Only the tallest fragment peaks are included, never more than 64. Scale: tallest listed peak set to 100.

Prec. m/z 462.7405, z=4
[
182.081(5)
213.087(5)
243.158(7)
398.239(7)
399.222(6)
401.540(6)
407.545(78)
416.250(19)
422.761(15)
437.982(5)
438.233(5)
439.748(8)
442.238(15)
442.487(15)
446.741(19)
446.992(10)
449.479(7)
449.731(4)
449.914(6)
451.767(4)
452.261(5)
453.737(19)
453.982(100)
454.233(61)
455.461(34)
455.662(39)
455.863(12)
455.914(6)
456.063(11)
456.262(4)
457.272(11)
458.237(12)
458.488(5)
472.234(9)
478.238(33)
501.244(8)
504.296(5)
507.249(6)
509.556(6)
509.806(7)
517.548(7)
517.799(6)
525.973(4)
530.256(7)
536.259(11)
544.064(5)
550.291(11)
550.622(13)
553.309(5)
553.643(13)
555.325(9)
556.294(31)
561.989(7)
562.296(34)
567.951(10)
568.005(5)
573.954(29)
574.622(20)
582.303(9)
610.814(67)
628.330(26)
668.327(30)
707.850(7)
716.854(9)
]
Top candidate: KLSSPN(deam)GGM(ox)DKKRLHY (98%)
Modified residues: deamidation on N6 and oxidation on M9 | Calculated monoisotopic mass: 1846.9360 Da | Error: -1.7 ppm | Bond coverage: 9 of 15 | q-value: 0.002 | Precursor neutral mass: 1846.933 Da | Residues the ladder does not order: G8-D10, K11-H15
Peak identities: y1 = 182.081, y6 2+ = 422.761, y9 2+ = 582.303, y10 2+ = 610.814, y10 3+ = 407.545, y11 2+ = 668.327, y12 2+ = 716.854, y12 3+ = 478.238, y13 3+ = 507.249, y14 3+ = 536.259, y15 3+ = 573.954, b4 = 416.250, b6 = 628.330, b15 3+ = 556.294, y12-H2O 2+ = 707.850, b4-H2O = 398.239, b4-NH3 = 399.222, precursor-CH4SO 4+ = 446.741, precursor-H2O 4+ = 458.237, precursor-NH3 4+ = 458.488, int PN(deam) = 213.087, precursor-CH4SO 4+ isotope = 446.992

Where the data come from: Organism(s): Chlamydomonas reinhardtii. Native lysate fractionated on BioSep SEC-s-4000; fractions crosslinked with 0.5 mM DSSO for 1 h, ultrafiltered, reduced/alkylated, digested with trypsin or chymotrypsin, C18 desalted; Orbitrap Fusion Lumos, 135 min data-dependent MS2 (CID) and MS3 (HCD) crosslink method. Recorded for this sample: run type: fraction series; strain: UTEX 90; material: whole-cell native extract; treatment: DSSO crosslinking (0.5 mM, 1 hour); extract: size exclusion chromatography fraction of native extract; fraction: SEC fraction 6. Proteins were cut into peptides with chymotrypsin. The instrument was Orbitrap Fusion Lumos, and the fragmentation method was CID.